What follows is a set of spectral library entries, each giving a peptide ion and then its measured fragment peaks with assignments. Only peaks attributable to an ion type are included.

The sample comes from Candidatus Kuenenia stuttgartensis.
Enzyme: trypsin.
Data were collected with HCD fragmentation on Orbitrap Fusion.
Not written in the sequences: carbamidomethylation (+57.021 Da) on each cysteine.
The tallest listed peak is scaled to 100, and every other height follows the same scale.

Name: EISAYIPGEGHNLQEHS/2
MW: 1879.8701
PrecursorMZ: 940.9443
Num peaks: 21
136.077 11 immonium Y
215.140 8 a2
243.110 5 y2
243.135 6 b2
312.157 8 b3-H2O
322.141 12 internal-SAY
330.167 4 b3
383.195 23 b4-H2O
401.205 13 b4
435.226 6 internal-ISAY
536.275 13 a5
546.258 11 b5-H2O
564.270 23 b5
602.774 15 y11²⁺
677.355 4 b6
727.341 6 y6
921.422 7 y8
1107.487 6 y10
1186.529 9 y11-H2O
1204.540 100 y11
1317.626 8 y12
ID confidence: almost certain, 99%